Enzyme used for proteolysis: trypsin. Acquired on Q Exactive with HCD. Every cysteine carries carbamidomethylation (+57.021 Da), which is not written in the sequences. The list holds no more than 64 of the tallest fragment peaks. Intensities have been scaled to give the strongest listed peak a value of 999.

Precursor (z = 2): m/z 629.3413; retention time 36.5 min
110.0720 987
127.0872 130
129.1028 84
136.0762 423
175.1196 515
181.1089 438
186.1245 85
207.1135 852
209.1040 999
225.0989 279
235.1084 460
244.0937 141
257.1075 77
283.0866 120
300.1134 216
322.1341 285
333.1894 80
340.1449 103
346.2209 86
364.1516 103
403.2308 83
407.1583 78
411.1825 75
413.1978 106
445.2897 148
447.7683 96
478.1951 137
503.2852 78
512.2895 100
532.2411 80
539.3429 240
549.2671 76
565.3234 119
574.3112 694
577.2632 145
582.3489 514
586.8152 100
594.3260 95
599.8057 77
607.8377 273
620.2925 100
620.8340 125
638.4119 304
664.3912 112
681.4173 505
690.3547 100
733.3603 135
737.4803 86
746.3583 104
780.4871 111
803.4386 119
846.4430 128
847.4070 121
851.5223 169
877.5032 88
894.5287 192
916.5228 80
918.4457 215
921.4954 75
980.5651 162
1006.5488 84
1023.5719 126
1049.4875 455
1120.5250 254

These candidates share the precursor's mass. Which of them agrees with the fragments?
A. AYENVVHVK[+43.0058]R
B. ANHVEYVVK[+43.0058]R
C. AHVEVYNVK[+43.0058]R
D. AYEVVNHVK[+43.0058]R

Answer: A, AYENVVHVK[+43.0058]R. Number of matched b and y ions: 14 for A, 3 for B, 4 for C and 10 for D.

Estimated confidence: good
Marked peaks:
ion	m/z
y1	175.1196
y2	346.2209
y3	445.2897
y4	582.3489
y5	681.4173
y6	780.4871
y7	894.5287
y7++	447.7683
y8	1023.5719
y8++	512.2895
b2	235.1084
b3	364.1516
b4	478.1951
b5	577.2632
y4-NH3	565.3234
y5-NH3	664.3912
y7-NH3	877.5032
y8-NH3	1006.5488
y8-H2O++	503.2852
a2	207.1135
a5	549.2671
internal-EN	244.0937
internal-YEN	407.1583
Imm-H	110.0720
Imm-Y	136.0762